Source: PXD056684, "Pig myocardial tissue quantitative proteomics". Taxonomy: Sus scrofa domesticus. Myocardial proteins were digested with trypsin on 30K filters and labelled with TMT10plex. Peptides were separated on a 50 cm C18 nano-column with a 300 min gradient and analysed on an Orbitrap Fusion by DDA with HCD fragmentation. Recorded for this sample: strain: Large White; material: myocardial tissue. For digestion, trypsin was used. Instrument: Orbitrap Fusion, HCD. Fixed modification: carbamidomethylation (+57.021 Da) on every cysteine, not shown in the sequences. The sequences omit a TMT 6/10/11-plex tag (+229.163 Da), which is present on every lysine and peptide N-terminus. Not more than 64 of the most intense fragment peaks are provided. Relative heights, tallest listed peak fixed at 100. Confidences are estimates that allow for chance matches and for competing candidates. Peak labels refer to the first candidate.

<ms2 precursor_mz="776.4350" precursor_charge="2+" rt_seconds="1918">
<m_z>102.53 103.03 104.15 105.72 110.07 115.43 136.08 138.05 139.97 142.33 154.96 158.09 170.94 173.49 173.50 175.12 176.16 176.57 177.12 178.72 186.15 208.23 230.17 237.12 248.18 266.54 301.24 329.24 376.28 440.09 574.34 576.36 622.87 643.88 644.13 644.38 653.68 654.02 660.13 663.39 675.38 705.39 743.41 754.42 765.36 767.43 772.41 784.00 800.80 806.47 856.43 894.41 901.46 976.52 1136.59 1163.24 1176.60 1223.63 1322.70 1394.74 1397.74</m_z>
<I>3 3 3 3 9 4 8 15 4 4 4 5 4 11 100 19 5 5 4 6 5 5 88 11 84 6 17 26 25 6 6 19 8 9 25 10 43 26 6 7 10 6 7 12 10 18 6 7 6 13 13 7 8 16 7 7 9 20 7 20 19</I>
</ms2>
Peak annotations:
376.28,y1 +K
576.36,y3 +AE
705.39,y4 +E
1136.59,y9
1223.63,y10 +S
329.24,b1 +V
574.34,b4 +SGT
675.38,b5 +T
976.52,b8 +TAE
1176.60,b10 +AE
301.24,a1
767.43,precursor-H2O²⁺
230.17,tag ion
Candidate: VSGTTTAEAEK [secure, 99%]
Chemical formula: C60[13C]8H116N14[15N]2O24
Theoretical neutral mass: 1550.8557 Da
Mass error: -0.2 ppm
Backbone bonds with an ion: 7 of 10
Precursor neutral mass: 1550.855 Da
Residues the ladder does not order: G3-T4, T6-A7, A9-E10